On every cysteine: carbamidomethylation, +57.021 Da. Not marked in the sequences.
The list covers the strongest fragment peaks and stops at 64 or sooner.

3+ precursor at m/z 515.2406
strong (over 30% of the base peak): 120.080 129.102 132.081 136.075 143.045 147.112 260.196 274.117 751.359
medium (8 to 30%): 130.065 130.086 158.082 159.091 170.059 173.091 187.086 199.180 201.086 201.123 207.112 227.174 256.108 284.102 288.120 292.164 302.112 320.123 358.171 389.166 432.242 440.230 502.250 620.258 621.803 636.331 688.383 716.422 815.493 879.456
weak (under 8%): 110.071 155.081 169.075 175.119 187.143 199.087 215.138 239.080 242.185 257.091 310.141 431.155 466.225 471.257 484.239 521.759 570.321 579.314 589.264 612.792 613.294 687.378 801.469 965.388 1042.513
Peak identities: no assignments
Candidates: not identified

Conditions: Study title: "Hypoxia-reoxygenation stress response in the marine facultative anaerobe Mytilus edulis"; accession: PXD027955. The specimen is from Mytilus edulis. Sample conditions: material: digestive gland mitochondria; extract: phosphoprotein enrichment; treatment: normoxic control. The protease used was trypsin. Acquisition was done on Q Exactive.